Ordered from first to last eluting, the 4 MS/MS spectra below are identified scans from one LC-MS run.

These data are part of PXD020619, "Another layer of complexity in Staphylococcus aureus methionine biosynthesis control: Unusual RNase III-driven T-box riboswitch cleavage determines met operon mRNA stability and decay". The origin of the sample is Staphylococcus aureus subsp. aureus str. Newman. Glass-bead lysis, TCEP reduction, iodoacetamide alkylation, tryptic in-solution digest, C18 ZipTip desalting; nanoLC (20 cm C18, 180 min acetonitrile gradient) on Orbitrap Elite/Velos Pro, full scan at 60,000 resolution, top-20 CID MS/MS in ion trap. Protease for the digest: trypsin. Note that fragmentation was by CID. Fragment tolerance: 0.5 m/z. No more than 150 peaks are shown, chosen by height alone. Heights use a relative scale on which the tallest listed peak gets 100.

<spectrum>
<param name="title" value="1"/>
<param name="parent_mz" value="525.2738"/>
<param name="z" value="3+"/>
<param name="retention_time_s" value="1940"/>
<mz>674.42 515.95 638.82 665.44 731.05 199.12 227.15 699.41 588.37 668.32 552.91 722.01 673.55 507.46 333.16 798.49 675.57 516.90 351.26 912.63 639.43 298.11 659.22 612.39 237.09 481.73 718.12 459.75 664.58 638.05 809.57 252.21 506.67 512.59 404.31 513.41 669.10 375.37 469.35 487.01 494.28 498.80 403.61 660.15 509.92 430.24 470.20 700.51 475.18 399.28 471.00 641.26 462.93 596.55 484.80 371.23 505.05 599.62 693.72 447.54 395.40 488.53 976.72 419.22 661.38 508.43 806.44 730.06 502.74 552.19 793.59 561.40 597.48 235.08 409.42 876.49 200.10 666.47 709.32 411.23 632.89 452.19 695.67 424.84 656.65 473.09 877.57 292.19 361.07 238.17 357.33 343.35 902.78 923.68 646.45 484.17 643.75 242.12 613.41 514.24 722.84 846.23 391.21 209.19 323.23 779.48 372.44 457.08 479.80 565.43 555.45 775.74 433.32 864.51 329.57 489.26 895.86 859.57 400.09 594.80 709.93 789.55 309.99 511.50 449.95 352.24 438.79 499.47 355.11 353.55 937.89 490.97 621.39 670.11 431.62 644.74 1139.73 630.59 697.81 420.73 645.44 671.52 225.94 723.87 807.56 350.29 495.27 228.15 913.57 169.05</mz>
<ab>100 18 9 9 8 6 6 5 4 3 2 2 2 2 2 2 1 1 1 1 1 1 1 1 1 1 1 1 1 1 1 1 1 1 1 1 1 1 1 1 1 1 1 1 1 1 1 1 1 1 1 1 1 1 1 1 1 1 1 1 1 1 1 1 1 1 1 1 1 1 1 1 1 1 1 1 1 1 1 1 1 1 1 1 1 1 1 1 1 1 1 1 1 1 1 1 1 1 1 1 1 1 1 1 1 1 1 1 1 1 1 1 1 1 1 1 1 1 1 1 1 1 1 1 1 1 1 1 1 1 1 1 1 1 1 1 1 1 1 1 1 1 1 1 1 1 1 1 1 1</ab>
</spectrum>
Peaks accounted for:
| m/z | ion |
|---|---|
| 552.91 | y10^2 |
| 588.37 | y11^2 +A |
| 638.82 | y12^2 +T |
| 674.42 | y13^2 +A |
| 731.05 | y14^2 +L |
| 227.15 | b2 +LL |
| 665.44 | y13-H2O^2 |
| 722.01 | y14-H2O^2 |
| 199.12 | a2 |
Top candidate: LLATAGEEKEQEGAK (prob. 0.90)
Calculated monoisotopic mass: 1572.7995 Da | Order not shown by the fragments: G6-K15

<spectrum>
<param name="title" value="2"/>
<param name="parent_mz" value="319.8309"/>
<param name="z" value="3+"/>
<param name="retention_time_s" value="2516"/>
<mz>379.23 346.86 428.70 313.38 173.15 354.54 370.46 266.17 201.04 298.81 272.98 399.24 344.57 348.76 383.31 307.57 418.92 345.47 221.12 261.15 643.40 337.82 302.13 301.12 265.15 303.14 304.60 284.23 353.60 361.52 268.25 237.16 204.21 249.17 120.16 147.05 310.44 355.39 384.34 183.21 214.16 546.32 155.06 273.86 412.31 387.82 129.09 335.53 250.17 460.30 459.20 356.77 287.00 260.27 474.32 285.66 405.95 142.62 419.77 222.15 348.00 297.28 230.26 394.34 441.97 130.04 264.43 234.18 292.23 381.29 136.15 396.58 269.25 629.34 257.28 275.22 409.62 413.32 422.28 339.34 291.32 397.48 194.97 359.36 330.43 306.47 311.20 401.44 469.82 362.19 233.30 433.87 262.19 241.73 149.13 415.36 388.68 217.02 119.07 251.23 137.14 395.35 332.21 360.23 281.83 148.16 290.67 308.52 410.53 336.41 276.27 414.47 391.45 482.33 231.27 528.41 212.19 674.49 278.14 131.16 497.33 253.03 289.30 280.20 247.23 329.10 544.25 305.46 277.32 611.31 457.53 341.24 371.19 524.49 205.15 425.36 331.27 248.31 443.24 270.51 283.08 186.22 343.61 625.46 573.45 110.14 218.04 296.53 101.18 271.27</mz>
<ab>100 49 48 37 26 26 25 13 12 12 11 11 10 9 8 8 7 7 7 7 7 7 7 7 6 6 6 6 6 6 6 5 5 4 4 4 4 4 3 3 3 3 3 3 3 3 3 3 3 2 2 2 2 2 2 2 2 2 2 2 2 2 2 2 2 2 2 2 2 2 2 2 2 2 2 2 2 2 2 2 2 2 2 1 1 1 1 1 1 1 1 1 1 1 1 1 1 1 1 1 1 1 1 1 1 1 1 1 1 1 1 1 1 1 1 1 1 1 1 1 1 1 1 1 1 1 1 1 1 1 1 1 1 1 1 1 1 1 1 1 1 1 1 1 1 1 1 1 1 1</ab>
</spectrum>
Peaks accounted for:
| m/z | ion |
|---|---|
| 147.05 | y1 +K |
| 284.23 | y2 +H |
| 399.24 | y3 +D |
| 546.32 | y4 +F |
| 643.40 | y5 +P |
| 379.23 | y6^2 +N |
| 428.70 | y7^2 +V |
| 201.04 | b2 +TV |
| 412.31 | b4 +NP |
| 266.17 | y2-H2O |
| 313.38 | y5-H2O^2 |
| 370.46 | y6-H2O^2 |
| 173.15 | a2 |
| 120.16 | imm(F) |
Top candidate: TVNPFDHK (prob. 0.99)
Calculated monoisotopic mass: 956.4716 Da | Order not shown by the fragments: none

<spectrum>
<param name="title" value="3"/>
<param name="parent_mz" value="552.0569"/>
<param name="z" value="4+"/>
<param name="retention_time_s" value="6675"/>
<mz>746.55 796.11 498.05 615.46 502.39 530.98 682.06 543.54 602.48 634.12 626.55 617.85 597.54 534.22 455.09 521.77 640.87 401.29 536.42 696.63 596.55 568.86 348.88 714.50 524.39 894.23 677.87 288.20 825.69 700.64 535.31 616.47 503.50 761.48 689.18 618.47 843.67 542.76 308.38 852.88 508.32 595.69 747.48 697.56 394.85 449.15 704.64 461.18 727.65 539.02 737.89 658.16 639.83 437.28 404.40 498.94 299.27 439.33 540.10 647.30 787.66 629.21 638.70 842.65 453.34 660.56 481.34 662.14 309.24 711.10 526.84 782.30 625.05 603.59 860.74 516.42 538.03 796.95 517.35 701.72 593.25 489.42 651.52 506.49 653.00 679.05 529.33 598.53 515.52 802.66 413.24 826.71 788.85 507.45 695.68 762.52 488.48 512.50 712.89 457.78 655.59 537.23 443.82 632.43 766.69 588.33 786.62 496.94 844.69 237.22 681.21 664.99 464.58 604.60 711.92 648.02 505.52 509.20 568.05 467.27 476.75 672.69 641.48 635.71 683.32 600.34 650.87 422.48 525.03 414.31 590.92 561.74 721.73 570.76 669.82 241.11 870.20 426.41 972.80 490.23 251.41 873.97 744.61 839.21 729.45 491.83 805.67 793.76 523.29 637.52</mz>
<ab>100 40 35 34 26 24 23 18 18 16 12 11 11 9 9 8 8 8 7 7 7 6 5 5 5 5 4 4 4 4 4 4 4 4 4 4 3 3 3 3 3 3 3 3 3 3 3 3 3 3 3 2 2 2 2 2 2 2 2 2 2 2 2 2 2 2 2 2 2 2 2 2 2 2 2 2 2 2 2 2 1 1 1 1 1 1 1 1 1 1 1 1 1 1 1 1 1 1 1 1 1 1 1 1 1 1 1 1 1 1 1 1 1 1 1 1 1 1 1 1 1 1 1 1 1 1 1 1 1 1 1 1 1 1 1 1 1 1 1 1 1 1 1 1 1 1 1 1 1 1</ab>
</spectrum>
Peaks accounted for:
| m/z | ion |
|---|---|
| 288.20 | y2 +LR |
| 401.29 | y3 +L |
| 502.39 | y4 +T |
| 615.46 | y5 +L |
| 714.50 | y6 +V |
| 439.33 | b4 |
| 536.42 | b10^2 |
| 617.85 | b11^2 +Y |
| 682.06 | b12^2 +Q |
| 455.09 | b12^3 |
| 746.55 | b13^2 +E |
| 498.05 | b13^3 |
| 796.11 | b14^2 +V |
| 530.98 | b14^3 |
| 602.48 | b16^3 +LT |
| 597.54 | y5-H2O |
| 534.22 | b5-H2O |
| 503.50 | y4 M+1 |
| 535.31 | b5-H2O M+1 |
| 598.53 | y5-H2O M+1 |
| 616.47 | y5 M+1 |
Top candidate: HVTTIVHPADYQEVLTLLR (prob. 0.99)
Calculated monoisotopic mass: 2204.1954 Da | Order not shown by the fragments: H1-T4, I5-D10, L18-R19

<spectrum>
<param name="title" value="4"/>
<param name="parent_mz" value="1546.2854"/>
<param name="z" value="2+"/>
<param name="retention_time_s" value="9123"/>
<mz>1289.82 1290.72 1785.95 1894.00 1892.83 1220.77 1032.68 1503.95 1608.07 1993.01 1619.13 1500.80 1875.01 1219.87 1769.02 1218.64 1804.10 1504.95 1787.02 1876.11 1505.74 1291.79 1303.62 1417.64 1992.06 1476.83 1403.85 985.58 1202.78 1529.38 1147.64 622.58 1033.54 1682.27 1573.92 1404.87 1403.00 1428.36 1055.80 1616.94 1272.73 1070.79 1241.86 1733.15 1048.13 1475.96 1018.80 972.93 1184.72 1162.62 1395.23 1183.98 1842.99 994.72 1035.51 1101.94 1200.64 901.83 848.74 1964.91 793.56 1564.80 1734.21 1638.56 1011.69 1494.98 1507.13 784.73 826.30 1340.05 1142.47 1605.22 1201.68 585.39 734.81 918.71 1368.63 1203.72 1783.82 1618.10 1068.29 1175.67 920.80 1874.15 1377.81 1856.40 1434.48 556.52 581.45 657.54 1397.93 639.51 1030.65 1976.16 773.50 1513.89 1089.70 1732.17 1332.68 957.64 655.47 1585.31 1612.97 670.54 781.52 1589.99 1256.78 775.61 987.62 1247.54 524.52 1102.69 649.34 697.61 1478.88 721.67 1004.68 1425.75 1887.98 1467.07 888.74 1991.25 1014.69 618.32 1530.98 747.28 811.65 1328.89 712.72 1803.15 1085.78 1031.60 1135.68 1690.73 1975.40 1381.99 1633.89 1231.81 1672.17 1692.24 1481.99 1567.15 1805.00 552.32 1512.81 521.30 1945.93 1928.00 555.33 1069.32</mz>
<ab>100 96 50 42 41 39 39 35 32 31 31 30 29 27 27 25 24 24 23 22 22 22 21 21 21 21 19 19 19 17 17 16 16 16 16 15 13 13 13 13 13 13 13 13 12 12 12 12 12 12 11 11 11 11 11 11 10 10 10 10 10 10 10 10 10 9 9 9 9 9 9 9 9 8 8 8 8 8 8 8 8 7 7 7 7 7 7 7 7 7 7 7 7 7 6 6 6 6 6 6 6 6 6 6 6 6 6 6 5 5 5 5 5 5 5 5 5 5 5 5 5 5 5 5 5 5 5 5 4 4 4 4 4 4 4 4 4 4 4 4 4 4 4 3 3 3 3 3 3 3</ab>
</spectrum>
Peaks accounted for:
| m/z | ion |
|---|---|
| 918.71 | y9 |
| 1032.68 | y10 +N |
| 1147.64 | y11 +D |
| 1218.64 | y12 +A |
| 1289.82 | y13 +A |
| 1403.00 | y14 +I |
| 1503.95 | y15 +T |
| 1616.94 | y16 +L |
| 1991.25 | y19 +VC[Carbamidomethyl]D |
| 775.61 | b9 |
| 888.74 | b10 +L |
| 1101.94 | b12 +NV |
| 1475.96 | b15 +VC[Carbamidomethyl]D |
| 1803.15 | b18 +LTI |
| 1014.69 | y10-H2O |
| 1272.73 | y13-NH3 |
| 1875.01 | y18-NH3 |
| 985.58 | b11-NH3 |
| 1785.95 | b18-NH3 |
| 1928.00 | b20-NH3 |
| 1200.64 | b13 or y12-H2O |
| 1033.54 | y10 M+1 |
| 1290.72 | y13 M+1 |
| 1504.95 | y15 M+1 |
| 1618.10 | y16 M+1 |
| 1787.02 | b18-NH3 M+1 |
| 1876.11 | y18-NH3 M+1 |
Top candidate: GYAVGGGNVLNVVC[Carbamidomethyl]DLTIAADNAIFGQTGPK (prob. 0.90)
Calculated monoisotopic mass: 3090.5444 Da | Order not shown by the fragments: G1-V9, N11-V12, V13-D15, A23-K31